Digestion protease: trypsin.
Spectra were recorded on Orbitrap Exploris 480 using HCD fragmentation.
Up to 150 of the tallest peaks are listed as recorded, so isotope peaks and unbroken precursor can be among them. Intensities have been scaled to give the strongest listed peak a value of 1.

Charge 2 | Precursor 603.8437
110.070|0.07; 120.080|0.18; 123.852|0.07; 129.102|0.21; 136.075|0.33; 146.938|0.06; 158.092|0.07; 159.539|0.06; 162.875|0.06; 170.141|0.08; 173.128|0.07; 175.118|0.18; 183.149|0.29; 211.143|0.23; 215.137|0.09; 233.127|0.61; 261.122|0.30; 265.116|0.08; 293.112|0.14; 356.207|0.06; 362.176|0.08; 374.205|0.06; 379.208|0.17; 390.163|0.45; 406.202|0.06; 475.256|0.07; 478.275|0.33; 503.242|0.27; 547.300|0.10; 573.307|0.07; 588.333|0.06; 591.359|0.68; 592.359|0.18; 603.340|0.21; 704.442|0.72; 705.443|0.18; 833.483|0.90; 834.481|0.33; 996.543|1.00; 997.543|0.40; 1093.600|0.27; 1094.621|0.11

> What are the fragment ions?
175.12 (y1); 379.21 (y3); 478.28 (y4); 591.36 (y5); 704.44 (y6); 833.48 (y7); 996.54 (y8); 1093.60 (y9); 547.30 (y9++); 211.14 (b2); 374.21 (b3); 503.24 (b4); 158.09 (y1-NH3); 362.18 (y3-NH3); 183.15 (a2); 475.26 (a4); 233.13 (internal-PY-CO); 261.12 (internal-PY); 265.12 (internal-YE-CO); 293.11 (internal-YE); 390.16 (internal-PYE); 120.08 (imm F); 136.08 (imm Y); 592.36 (y5 isotope); 705.44 (y6 isotope); 834.48 (y7 isotope); 997.54 (y8 isotope)

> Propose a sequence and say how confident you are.
LPYEIIVFGR
Probability correct: 99%